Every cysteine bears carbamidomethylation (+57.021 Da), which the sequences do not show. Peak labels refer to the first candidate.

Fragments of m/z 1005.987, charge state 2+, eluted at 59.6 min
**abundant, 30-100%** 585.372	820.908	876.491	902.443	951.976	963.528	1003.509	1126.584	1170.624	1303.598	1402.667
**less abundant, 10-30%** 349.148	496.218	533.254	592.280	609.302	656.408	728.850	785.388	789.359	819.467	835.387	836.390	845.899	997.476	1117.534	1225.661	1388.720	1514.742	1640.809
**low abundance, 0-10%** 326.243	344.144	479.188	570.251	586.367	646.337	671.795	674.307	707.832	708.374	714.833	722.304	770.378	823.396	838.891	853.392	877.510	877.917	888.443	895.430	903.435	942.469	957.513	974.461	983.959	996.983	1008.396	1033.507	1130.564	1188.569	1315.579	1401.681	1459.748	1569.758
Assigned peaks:
* 533.25 = y4
* 646.34 = y5 +L
* 1117.53 = y9
* 1188.57 = y10 +A
* 1303.60 = y11 +D
* 1402.67 = y12 +V
* 349.15 = b3 +QGY
* 496.22 = b4 +F
* 609.30 = b5 +L
* 708.37 = b6 +V
* 823.40 = b7 +D
* 479.19 = b4-NH3
* 592.28 = b5-NH3
* 996.98 = p-H2O^2+
* 997.48 = p-NH3^2+
Suggested sequence: QGYFLVDADENILEEQK
ID confidence: confident
Modified residues: none
Formula: C89H135N21O32
Calculated monoisotopic mass: 2009.9582 Da
Backbone bonds with an ion: 8 of 16
Precursor neutral mass: 2009.959 Da
Residues whose order the peaks leave open: Q1-Y3, D9-I12, E14-K17

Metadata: Sample source (organism): Arabidopsis thaliana. Conditions of this sample: extract: IgG bead affinity purification, in-gel tryptic digest. enzyme=trypsin. MS/MS acquired on maXis.